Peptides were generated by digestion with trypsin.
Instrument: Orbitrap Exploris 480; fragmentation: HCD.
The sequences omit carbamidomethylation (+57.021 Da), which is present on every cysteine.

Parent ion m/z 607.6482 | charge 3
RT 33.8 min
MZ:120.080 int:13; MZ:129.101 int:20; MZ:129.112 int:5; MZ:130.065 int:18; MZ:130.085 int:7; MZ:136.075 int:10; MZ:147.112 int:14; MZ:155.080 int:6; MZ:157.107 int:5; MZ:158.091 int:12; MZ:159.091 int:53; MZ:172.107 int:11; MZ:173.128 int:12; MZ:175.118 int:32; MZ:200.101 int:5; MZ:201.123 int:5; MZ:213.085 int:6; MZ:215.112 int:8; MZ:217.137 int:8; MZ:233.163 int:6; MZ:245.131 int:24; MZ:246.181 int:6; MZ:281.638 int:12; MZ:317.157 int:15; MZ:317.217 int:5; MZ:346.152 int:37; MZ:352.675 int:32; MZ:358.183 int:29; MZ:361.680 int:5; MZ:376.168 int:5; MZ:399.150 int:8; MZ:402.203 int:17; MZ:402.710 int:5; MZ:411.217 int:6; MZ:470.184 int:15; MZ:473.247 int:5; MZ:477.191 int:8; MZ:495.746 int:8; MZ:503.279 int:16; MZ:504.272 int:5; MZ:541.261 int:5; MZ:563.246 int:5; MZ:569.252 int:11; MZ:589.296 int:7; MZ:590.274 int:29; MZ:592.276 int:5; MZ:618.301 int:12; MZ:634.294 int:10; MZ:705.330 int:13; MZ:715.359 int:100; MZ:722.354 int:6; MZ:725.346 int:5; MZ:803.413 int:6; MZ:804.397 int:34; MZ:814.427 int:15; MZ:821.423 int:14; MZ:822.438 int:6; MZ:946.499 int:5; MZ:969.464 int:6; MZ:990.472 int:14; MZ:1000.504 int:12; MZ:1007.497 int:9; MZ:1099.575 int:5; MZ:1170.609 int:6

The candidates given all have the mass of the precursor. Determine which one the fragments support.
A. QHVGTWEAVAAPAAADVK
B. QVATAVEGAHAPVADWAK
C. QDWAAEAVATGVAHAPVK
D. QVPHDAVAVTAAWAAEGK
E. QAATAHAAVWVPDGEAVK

Candidate E. The b and y ion matches total 3 for A, 1 for B, 2 for C, 3 for D and 17 for E.

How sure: 0.99
What each peak is: 147.112: y1, 246.181: y2, 317.217: y3, 503.279: y5, 618.301: y6, 715.359: y7, 358.183: y7(2+), 814.427: y8, 1000.504: y9, 1099.575: y10, 1170.609: y11, 200.101: b2, 722.354: b8, 361.680: b8(2+), 821.423: b9, 411.217: b9(2+), 1007.497: b10, 129.101: y1-18, 130.085: y1-17, 563.246: b6-17, 281.638: b6-18(2+), 634.294: b7-17, 317.157: b7-18(2+), 705.330: b8-17, 352.675: b8-18(2+), 803.413: b9-18, 804.397: b9-17, 402.203: b9-18(2+), 990.472: b10-17, 495.746: b10-17(2+), 172.107: a2, 213.085: internal PD, 399.150: internal PDGE, 470.184: internal PDGEA, 569.252: internal PDGEAV, 159.091: immonium W